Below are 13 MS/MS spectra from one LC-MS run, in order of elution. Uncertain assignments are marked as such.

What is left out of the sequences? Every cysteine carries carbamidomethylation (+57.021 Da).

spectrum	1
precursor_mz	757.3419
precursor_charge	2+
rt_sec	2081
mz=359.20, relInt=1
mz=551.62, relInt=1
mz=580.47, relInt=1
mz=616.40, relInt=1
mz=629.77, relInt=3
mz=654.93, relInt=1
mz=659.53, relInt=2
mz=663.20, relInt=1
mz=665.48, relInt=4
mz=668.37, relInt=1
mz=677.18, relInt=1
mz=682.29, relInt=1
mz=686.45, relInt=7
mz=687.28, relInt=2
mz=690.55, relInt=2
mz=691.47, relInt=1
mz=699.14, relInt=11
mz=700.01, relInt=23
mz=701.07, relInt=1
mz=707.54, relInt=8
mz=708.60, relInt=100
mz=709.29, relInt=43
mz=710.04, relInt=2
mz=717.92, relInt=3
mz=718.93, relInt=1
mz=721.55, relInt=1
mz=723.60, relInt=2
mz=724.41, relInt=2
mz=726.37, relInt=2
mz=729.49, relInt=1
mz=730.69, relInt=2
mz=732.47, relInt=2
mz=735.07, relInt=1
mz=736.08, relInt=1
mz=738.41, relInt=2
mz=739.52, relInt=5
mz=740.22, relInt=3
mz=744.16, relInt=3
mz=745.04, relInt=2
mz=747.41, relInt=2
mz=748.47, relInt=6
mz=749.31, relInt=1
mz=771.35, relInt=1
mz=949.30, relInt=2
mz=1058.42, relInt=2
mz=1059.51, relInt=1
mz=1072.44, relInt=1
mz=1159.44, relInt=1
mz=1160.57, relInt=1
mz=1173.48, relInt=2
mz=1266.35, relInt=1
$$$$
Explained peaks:
* 629.77 = y11++
* 708.60 = prec-H3PO4++
* 726.37 = a8
* 748.47 = prec-H2O++
Top candidate: SPAVSPSKTS(ph)EDTK [40%]; SPAVSPS(ph)KTSEDTK [20%]; SPAVS(ph)PSKTSEDTK [15%]; SPAVSPSKT(ph)SEDTK [10%]; something else [15%]
The peaks do not settle the modification site.

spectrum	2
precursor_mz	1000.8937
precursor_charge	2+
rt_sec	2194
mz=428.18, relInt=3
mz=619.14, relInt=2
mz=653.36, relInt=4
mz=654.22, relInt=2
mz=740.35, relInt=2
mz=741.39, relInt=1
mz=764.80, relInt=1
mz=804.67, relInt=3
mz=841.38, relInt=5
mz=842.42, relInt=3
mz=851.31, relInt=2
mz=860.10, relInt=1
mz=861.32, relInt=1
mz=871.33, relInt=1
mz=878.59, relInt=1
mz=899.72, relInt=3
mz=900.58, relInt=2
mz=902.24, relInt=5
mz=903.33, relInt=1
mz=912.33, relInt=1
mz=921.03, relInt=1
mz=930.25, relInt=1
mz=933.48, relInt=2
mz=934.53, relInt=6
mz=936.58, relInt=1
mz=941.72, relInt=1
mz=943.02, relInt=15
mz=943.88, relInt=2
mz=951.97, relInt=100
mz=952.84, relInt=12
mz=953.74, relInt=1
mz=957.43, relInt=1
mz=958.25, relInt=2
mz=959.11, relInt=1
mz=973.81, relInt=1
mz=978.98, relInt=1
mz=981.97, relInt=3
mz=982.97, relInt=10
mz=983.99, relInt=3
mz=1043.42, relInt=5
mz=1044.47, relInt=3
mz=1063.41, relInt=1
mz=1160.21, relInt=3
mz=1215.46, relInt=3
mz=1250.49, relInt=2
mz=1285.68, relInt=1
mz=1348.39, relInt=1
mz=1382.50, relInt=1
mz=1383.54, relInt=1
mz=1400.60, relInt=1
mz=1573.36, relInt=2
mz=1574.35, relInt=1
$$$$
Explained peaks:
* 428.18 = y4
* 653.36 = y6
* 654.22 = y6 13C
* 740.35 = y7
* 741.39 = y7 13C
* 804.67 = y15-H2O++
* 841.38 = y8
* 842.42 = y8 13C
* 860.10 = b9-H3PO4
* 899.72 = y17++
* 951.97 = prec-H3PO4++
* 1043.42 = y10
* 1044.47 = y10 13C
* 1160.21 = b11
* 1215.46 = y12
* 1573.36 = b15
* 1574.35 = b15 13C
Top candidate: AMGDEDS(ph)GDSDTSPKPSPK [98%]

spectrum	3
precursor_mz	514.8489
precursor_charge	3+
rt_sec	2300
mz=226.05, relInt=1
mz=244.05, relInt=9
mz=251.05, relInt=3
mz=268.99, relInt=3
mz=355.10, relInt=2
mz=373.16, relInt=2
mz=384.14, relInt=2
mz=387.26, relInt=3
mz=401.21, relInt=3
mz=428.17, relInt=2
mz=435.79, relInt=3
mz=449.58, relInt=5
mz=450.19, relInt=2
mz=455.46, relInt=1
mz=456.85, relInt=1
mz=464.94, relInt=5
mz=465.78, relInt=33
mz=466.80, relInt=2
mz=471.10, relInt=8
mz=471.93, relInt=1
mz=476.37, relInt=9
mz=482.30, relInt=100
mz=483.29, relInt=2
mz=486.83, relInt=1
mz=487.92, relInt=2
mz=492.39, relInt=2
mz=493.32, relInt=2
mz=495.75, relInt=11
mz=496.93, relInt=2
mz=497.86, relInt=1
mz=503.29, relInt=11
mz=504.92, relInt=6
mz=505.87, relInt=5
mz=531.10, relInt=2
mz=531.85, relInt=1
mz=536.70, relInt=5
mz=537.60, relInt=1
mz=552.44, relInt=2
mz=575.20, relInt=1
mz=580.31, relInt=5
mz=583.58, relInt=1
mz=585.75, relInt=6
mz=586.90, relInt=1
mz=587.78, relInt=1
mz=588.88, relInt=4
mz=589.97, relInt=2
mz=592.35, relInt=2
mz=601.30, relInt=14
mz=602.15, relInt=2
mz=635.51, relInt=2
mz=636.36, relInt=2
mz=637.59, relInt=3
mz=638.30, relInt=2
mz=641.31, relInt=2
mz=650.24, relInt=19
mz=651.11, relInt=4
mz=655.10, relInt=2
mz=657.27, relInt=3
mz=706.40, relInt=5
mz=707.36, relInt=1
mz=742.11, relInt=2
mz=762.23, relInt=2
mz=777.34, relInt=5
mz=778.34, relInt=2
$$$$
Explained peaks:
* 244.05 = y2
* 251.05 = b2-H2O
* 268.99 = b2
* 384.14 = b3
* 435.79 = b7-H3PO4++
* 482.30 = prec-H3PO4+++
* 536.70 = b9-H3PO4++
* 580.31 = y9++
* 585.75 = b9++
* 588.88 = y10-H3PO4++
* 601.30 = b10-H3PO4++
* 650.24 = b10++
* 657.27 = y11-H3PO4++
* 706.40 = y11++
Top candidate: MHDS(ph)HLS(ph)SDEPK [90%]; MHDS(ph)HLSS(ph)DEPK [10%]
The peaks do not settle the modification site.

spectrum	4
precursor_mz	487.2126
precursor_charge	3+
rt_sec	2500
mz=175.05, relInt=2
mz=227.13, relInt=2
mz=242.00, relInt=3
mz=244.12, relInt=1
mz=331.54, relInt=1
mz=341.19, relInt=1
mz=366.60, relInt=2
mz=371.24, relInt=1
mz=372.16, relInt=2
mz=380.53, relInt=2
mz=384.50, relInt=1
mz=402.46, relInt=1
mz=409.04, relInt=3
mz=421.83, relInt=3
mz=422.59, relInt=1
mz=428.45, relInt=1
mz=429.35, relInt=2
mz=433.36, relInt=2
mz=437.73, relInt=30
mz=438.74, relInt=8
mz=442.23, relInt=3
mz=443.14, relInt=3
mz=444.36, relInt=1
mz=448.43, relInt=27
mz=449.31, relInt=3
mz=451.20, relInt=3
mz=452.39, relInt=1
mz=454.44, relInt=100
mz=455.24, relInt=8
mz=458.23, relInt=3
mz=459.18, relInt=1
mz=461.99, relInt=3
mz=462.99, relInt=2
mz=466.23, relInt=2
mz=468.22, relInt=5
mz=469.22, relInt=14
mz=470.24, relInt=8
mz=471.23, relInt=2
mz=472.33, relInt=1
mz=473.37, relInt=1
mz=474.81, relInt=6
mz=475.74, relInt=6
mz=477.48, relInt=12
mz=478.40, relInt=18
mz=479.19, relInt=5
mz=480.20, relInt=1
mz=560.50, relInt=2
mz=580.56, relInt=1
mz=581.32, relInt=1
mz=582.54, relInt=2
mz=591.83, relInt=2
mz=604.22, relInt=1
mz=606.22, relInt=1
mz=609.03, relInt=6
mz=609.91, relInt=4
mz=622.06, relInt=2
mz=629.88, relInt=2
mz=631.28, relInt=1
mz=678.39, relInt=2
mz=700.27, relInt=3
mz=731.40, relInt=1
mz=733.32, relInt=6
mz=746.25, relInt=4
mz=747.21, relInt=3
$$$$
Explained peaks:
* 448.43 = y8++
* 454.44 = prec-H3PO4+++
* 700.27 = y6
Top candidate: NKGPS(ph)PVSS(ph)EGIK [50%]; NKGPS(ph)PVS(ph)SEGIK [45%]
The peaks do not settle the modification site.

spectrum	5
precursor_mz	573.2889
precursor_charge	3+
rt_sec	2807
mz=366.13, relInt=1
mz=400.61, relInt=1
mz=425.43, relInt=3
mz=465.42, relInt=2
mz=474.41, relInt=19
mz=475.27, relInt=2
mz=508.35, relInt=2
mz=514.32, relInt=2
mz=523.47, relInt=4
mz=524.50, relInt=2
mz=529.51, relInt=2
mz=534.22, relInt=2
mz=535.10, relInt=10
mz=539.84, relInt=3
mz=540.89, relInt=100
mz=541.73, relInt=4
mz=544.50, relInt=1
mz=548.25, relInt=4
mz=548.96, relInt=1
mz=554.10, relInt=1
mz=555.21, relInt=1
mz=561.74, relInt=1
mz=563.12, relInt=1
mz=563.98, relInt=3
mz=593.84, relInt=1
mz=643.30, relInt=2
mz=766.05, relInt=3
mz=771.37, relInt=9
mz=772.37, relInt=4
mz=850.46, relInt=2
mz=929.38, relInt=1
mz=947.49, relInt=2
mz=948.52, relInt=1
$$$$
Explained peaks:
* 425.43 = y8-H3PO4++
* 474.41 = y8++ or b8-H2O++
* 514.32 = b4
* 540.89 = prec-H3PO4+++
* 771.37 = b6
Top candidate: RLEDEQPPTLS(ph)PKK [75%]; RLEDEQPPT(ph)LSPKK [10%]
The peaks do not settle the modification site.

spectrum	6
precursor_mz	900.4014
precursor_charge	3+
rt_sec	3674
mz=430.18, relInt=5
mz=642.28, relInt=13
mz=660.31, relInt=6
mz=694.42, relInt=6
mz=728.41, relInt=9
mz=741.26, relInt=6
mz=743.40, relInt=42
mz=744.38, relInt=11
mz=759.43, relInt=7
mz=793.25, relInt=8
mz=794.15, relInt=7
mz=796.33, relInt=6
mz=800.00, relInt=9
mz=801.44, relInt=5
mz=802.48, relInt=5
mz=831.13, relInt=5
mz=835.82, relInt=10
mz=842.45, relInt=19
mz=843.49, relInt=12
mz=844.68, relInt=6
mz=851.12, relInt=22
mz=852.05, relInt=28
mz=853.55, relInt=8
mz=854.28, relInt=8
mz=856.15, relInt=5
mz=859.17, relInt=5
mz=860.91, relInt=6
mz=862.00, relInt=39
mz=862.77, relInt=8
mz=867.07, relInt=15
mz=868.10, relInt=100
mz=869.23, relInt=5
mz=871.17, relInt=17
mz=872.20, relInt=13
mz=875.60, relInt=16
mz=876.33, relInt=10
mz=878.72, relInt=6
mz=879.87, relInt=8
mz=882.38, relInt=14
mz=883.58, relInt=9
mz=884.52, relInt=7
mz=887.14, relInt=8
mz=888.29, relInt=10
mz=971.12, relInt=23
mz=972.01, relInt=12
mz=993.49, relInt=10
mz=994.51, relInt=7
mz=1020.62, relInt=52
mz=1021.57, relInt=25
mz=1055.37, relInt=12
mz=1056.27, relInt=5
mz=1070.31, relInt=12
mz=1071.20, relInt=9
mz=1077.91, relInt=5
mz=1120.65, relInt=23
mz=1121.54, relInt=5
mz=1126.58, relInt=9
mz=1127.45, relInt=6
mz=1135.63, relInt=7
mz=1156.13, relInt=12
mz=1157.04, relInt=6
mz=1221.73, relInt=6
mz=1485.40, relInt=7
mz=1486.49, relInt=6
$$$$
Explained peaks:
* 430.18 = y4
* 642.28 = b7-H2O
* 660.31 = b7
* 741.26 = b8-H2O
* 759.43 = b8
* 793.25 = y7
* 796.33 = y8-H3PO4
* 868.10 = prec-H3PO4+++
* 876.33 = y8-H2O
* 971.12 = y17++
* 993.49 = y9
* 994.51 = y9 13C
* 1020.62 = y18++
* 1070.31 = y19++
* 1120.65 = y20++
* 1126.58 = b21-H2O++
* 1135.63 = b21++
* 1156.13 = y21++
* 1221.73 = y22++
Top candidate: GEAMATVVKPEES(ph)PAEVTS(ph)PVGPEK [95%]

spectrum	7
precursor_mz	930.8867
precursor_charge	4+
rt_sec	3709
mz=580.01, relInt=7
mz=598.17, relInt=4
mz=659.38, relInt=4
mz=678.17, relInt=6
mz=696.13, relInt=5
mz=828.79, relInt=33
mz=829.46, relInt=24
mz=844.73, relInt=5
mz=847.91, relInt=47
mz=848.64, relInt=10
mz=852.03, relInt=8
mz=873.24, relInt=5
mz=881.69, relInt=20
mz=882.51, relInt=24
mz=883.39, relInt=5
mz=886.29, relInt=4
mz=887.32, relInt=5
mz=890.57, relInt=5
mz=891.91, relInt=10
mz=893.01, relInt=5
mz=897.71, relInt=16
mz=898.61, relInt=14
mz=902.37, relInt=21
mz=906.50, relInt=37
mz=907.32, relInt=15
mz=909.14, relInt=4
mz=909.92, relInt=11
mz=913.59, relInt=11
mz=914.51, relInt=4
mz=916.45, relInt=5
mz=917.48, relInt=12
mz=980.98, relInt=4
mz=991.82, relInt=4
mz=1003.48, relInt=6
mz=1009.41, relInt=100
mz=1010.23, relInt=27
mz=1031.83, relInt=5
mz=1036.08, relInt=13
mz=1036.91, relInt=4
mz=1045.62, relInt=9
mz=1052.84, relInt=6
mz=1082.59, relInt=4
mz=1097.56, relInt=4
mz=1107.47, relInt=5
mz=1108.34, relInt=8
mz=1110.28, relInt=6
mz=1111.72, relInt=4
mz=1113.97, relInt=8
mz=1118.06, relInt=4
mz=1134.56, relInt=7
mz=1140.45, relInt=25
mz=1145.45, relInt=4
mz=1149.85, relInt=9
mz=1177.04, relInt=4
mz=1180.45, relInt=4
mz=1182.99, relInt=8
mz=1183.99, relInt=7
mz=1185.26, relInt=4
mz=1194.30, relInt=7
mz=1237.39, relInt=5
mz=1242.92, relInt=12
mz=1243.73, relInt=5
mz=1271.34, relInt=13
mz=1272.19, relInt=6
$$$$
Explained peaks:
* 598.17 = b6-H3PO4
* 659.38 = y6
* 678.17 = b6-H2O
* 696.13 = b6
* 828.79 = y23+++
* 847.91 = y24+++
* 852.03 = y16++
* 906.50 = prec-H3PO4++++
* 916.45 = y17++
* 980.98 = y18++
* 1009.41 = y29+++
* 1045.62 = y19++
* 1180.45 = b11
* 1182.99 = b23-H3PO4++
* 1237.39 = b12
* 1242.92 = y23++
* 1271.34 = y24++
Top candidate: NST(ph)PSEPDSGQGPPAEEEEGEEEAAKEEAEAQGVR [45%]; NS(ph)TPSEPDSGQGPPAEEEEGEEEAAKEEAEAQGVR [30%]; NSTPS(ph)EPDSGQGPPAEEEEGEEEAAKEEAEAQGVR [10%]; something else [15%]
The peaks do not settle the modification site.

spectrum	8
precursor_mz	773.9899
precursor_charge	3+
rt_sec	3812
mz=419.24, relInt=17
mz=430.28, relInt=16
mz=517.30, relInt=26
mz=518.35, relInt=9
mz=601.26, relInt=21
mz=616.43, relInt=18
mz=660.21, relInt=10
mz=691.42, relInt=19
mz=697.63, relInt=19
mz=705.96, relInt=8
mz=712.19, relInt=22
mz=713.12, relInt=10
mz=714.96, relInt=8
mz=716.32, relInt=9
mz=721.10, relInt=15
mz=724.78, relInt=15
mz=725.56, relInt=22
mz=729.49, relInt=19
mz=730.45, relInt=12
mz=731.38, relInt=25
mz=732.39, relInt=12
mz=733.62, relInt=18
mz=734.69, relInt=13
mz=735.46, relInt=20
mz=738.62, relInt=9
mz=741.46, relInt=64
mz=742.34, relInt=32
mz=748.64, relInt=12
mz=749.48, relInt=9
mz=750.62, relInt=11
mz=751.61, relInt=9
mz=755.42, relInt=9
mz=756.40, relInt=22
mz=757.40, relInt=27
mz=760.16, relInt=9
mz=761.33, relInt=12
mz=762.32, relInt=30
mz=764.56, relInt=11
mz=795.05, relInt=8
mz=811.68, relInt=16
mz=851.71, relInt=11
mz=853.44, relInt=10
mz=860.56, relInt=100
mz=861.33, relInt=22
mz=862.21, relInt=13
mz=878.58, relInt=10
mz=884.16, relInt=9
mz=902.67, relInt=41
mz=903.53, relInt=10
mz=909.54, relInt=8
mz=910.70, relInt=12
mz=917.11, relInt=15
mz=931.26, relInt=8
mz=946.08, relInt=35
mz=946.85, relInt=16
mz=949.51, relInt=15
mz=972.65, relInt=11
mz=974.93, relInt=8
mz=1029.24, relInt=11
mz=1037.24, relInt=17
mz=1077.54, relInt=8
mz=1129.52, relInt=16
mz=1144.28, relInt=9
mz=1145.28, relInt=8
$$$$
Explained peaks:
* 430.28 = y4
* 517.30 = y5
* 518.35 = y5 13C
* 616.43 = y6
* 712.19 = b6
* 713.12 = b6 13C
* 731.38 = y7
* 732.39 = y7 13C
* 741.46 = prec-H3PO4+++
* 761.33 = y14++
* 902.67 = b16++
* 931.26 = b9-H3PO4
* 946.08 = b17++
* 949.51 = y9
* 1029.24 = b9
* 1077.54 = y10
* 1144.28 = b10
* 1145.28 = b10 13C
Top candidate: S(ph)NSLDDSTEDVQSMDVSPVSK [50%]; SNS(ph)LDDSTEDVQSMDVSPVSK [45%]
The peaks do not settle the modification site.

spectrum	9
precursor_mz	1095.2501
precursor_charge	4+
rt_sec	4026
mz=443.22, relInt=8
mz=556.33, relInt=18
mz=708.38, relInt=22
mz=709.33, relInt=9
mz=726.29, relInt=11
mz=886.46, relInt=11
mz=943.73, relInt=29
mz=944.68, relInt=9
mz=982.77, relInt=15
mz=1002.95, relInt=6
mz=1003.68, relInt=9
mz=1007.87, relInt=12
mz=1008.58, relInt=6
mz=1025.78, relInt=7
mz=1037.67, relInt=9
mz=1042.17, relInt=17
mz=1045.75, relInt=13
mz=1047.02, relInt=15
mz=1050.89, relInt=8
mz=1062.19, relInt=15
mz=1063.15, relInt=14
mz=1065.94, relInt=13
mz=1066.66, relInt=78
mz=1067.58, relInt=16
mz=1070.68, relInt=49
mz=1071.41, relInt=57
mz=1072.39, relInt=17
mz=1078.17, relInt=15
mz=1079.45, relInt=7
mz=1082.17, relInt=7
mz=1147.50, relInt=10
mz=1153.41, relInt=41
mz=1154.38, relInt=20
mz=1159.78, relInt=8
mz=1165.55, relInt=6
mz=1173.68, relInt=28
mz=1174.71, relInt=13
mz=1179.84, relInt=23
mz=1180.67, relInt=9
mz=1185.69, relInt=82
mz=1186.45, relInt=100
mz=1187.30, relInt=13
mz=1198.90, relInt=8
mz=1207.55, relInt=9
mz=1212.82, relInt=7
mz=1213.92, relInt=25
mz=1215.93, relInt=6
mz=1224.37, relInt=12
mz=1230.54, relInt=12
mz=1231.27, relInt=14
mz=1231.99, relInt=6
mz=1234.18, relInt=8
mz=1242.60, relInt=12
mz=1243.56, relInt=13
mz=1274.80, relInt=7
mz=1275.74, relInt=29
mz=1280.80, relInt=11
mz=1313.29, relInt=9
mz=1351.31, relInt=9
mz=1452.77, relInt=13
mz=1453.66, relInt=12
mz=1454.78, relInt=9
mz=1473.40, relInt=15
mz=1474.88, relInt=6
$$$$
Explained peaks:
* 556.33 = b5
* 726.29 = b7-H3PO4
* 886.46 = y8
* 982.77 = y26+++
* 1065.94 = b20-H3PO4++ or b19++
* 1070.68 = prec-H3PO4++++
* 1078.17 = y29+++
* 1079.45 = b29+++
* 1147.50 = b10
* 1153.41 = y31+++
* 1165.55 = b21++
* 1173.68 = y21++
* 1185.69 = y32+++
* 1186.45 = b11-H2O
* 1187.30 = b11-H2O 13C
* 1207.55 = b12-H3PO4
* 1242.60 = y11
* 1452.77 = y13
* 1453.66 = y13 13C
* 1473.40 = y26++
Top candidate: TPEDIST(ph)PPEGTKPCLQTPVTSERGS(ph)PIVQEPEEASEPK [25%]; TPEDIS(ph)TPPEGTKPCLQTPVTSERGS(ph)PIVQEPEEASEPK [20%]; TPEDIST(ph)PPEGTKPCLQTPVTS(ph)ERGSPIVQEPEEASEPK [5%]; TPEDIS(ph)TPPEGTKPCLQTPVTS(ph)ERGSPIVQEPEEASEPK [5%]; something else [45%]
The peaks do not settle the modification site.

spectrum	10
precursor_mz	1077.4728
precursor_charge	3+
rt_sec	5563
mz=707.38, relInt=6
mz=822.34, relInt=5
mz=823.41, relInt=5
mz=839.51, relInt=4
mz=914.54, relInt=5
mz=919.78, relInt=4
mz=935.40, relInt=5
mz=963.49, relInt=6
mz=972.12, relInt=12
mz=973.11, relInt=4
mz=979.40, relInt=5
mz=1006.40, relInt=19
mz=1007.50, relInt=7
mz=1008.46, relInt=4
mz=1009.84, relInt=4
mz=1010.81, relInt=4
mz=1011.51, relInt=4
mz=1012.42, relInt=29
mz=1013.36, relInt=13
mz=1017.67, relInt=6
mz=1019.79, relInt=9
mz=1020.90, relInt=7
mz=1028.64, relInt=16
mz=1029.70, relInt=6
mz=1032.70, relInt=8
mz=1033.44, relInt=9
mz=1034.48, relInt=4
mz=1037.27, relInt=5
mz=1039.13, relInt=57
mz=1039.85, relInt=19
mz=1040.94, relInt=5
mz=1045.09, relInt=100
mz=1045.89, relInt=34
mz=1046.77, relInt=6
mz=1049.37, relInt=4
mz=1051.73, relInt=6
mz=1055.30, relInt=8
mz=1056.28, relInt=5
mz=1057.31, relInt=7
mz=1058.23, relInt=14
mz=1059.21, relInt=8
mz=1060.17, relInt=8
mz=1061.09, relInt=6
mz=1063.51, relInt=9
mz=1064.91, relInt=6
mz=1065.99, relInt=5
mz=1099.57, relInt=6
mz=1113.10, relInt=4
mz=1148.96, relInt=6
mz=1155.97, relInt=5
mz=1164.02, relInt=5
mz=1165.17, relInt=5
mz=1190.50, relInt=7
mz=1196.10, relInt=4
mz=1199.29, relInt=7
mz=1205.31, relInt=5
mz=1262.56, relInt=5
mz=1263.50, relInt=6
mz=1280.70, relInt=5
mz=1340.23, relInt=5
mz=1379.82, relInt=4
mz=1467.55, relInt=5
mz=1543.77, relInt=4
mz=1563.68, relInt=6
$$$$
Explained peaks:
* 707.38 = y6
* 822.34 = y7
* 914.54 = b17-H3PO4++
* 935.40 = y8
* 963.49 = b17++
* 972.12 = b18-H3PO4++
* 1006.40 = y9
* 1007.50 = y9 13C
* 1028.64 = b19-H3PO4++
* 1045.09 = prec-H3PO4+++
* 1058.23 = y20++
* 1113.10 = b20++
* 1164.02 = y22++
* 1190.50 = y11
* 1262.56 = b23++
* 1467.55 = b13-NH3
Top candidate: KKS(ph)EPSS(ph)PDHGSSAIEQDLAALDAEMTQK [35%]; KKSEPS(ph)S(ph)PDHGSSAIEQDLAALDAEMTQK [35%]; KKS(ph)EPS(ph)SPDHGSSAIEQDLAALDAEMTQK [10%]; something else [20%]
The peaks do not settle the modification site.

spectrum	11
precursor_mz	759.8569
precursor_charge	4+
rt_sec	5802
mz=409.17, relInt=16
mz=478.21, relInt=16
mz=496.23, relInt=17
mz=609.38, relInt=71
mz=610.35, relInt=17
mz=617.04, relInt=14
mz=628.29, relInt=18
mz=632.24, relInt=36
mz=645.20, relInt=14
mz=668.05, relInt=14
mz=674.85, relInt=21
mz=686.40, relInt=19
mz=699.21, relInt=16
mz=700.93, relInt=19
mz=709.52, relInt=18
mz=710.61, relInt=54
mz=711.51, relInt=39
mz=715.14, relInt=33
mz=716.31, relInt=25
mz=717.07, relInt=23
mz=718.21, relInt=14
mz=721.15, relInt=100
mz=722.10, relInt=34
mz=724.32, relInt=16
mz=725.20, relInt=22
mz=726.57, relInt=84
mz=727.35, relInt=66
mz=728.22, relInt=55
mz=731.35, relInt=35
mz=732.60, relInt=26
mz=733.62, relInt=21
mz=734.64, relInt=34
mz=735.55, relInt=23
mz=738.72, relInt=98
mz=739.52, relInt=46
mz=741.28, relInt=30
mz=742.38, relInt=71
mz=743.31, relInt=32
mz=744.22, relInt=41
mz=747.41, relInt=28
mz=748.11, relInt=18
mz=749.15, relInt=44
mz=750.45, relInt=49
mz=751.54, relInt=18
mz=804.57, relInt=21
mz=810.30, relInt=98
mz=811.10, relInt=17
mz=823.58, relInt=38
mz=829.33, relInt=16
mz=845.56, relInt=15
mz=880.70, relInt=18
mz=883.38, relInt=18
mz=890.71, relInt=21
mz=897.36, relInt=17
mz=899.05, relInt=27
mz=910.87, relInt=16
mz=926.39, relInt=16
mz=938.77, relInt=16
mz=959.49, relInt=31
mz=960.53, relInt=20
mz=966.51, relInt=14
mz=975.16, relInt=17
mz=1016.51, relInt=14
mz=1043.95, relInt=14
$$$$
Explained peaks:
* 478.21 = b5-H2O
* 496.23 = b5
* 609.38 = b6
* 610.35 = b6 13C
* 632.24 = y5
* 700.93 = b14-H3PO4++
* 710.61 = b7
* 731.35 = y6
* 823.58 = b8
* 959.49 = y8
* 960.53 = y8 13C
Top candidate: ADLPVITIDPAS(ph)PQS(ph)PESVDLVNEELK [50%]; ADLPVITIDPAS(ph)PQSPES(ph)VDLVNEELK [35%]; ADLPVITIDPASPQS(ph)PES(ph)VDLVNEELK [5%]
The peaks do not settle the modification site.

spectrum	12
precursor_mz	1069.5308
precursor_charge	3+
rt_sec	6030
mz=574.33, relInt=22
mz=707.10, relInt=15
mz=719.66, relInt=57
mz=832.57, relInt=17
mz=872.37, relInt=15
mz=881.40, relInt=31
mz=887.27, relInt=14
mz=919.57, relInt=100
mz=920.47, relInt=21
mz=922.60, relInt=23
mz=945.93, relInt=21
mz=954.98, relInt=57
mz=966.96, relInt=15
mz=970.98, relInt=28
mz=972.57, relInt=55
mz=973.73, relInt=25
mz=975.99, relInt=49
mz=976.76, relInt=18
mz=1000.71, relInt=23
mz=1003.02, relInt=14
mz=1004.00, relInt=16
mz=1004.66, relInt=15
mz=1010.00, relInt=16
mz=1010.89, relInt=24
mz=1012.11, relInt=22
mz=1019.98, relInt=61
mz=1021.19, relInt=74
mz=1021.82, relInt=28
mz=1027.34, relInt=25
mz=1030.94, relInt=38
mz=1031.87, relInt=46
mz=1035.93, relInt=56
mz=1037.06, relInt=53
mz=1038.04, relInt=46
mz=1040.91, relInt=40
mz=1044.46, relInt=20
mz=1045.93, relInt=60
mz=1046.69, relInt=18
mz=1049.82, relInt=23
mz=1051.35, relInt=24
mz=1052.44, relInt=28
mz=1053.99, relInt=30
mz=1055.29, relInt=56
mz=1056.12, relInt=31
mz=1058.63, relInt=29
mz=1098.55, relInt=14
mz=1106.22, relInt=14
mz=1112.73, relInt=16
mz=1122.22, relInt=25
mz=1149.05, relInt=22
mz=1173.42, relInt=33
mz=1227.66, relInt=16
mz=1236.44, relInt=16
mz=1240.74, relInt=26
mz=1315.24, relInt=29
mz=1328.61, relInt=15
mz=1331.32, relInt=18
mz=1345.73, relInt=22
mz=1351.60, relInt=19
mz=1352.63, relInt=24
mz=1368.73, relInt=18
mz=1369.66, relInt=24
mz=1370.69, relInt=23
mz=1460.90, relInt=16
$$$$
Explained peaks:
* 574.33 = y5
* 919.57 = y16++
* 975.99 = y17++
* 1019.98 = y18++
* 1055.29 = y19++
* 1098.55 = b11
* 1106.22 = y21-H3PO4++
* 1236.44 = y11
* 1369.66 = b14
* 1370.69 = b14 13C
Top candidate: VAPLATTEDSLASIPFIDEPTS(ph)PSIDLQAK [70%]; VAPLATTEDSLASIPFIDEPTSPS(ph)IDLQAK [10%]; VAPLATTEDSLASIPFIDEPT(ph)SPSIDLQAK [5%]
The peaks do not settle the modification site.

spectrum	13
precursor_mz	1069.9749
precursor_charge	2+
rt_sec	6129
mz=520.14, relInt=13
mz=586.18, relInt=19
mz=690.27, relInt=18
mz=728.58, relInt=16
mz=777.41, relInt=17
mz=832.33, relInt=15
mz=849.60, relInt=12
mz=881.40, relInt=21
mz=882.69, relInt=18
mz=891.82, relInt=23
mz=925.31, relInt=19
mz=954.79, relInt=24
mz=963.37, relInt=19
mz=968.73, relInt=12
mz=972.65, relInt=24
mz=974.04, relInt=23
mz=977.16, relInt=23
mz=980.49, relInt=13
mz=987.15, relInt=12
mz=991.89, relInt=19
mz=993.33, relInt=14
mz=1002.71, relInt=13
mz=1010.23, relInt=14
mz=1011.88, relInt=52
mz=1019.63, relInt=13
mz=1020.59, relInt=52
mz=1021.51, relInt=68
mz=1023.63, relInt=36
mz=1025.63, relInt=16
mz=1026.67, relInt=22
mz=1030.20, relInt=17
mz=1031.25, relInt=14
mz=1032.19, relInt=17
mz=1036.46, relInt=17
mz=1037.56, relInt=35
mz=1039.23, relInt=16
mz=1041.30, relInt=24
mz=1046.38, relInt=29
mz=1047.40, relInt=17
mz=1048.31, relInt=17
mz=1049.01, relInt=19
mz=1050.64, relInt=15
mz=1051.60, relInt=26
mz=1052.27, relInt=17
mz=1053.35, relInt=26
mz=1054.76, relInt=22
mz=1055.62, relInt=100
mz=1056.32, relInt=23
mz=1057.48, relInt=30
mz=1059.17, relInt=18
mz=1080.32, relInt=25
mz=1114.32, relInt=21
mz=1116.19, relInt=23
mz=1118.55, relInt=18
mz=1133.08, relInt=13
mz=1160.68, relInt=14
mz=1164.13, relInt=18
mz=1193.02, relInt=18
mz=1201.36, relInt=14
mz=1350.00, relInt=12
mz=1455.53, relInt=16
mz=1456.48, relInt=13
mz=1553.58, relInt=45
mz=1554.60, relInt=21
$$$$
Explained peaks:
* 520.14 = y4
* 586.18 = b5
* 690.27 = y6
* 777.41 = y13++
* 963.37 = b8
* 980.49 = b9-H3PO4
* 1020.59 = prec-H3PO4++
* 1553.58 = y13
* 1554.60 = y13 13C
Top candidate: DLDLEPLS(ph)DLEEGLEESR [90%]

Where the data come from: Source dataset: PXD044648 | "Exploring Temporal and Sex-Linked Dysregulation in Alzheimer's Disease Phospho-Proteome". The sample derives from Mus musculus. The enzyme used for digestion was trypsin. Measured on LTQ Orbitrap Elite (CID). The fragment scans are low resolution (about ±0.5 m/z).